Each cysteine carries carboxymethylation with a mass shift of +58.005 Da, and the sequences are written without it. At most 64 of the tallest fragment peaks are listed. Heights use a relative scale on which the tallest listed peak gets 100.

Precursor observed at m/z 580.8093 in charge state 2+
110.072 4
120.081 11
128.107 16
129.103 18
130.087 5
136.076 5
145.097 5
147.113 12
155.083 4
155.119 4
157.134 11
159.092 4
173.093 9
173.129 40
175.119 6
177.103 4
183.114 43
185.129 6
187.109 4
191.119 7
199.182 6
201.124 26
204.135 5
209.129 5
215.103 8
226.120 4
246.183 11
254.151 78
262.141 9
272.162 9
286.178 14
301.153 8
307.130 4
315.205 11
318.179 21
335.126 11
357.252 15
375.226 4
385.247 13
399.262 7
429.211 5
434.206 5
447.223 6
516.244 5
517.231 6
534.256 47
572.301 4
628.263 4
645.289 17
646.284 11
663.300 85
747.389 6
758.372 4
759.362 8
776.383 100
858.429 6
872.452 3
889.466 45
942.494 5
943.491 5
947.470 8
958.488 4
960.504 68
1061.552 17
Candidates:
1. VTALIESENGK: 99%
Calculated monoisotopic mass: 1159.6085 Da
Mass error: -3.8 ppm
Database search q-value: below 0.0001
Order taken from the database: none
Matched peaks:
110.072 4 none
120.081 11 none
128.107 16 none
129.103 18 y1-H2O
130.087 5 y1-NH3
136.076 5 none
145.097 5 int(TA-CO)
147.113 12 y1
155.083 4 int(TA-H2O)
155.119 4 none
157.134 11 int(AL-CO)
159.092 4 none
173.093 9 int(TA)
173.129 40 a2
175.119 6 none
177.103 4 none
183.114 43 b2-H2O
185.129 6 int(AL)
187.109 4 y2-NH3
191.119 7 none
199.182 6 none
201.124 26 b2
204.135 5 y2
209.129 5 none
215.103 8 none
226.120 4 none
246.183 11 none
254.151 78 b3-H2O
262.141 9 none
272.162 9 b3
286.178 14 int(TAL)
301.153 8 y3-NH3
307.130 4 none
315.205 11 none
318.179 21 y3
335.126 11 none
357.252 15 a4
375.226 4 none
385.247 13 b4
399.262 7 int(TALI)
429.211 5 y4-H2O
434.206 5 none
447.223 6 y4
516.244 5 y5-H2O
517.231 6 y5-NH3
534.256 47 y5
572.301 4 parent-NH3²⁺
628.263 4 none
645.289 17 y6-H2O
646.284 11 none
663.300 85 y6
747.389 6 none
758.372 4 y7-H2O
759.362 8 y7-NH3
776.383 100 y7
858.429 6 none
872.452 3 none
889.466 45 y8
942.494 5 y9-H2O
943.491 5 y9-H2O M+1
947.470 8 none
958.488 4 none
960.504 68 y9
1061.552 17 y10

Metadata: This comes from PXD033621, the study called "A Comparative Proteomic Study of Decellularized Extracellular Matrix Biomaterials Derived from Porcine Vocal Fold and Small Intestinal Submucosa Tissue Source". The sample analysed here came from Sus scrofa. Experimental condition: material: vocal fold; treatment: decellularized. Proteolytic enzyme: trypsin. MS/MS acquired on Orbitrap Fusion.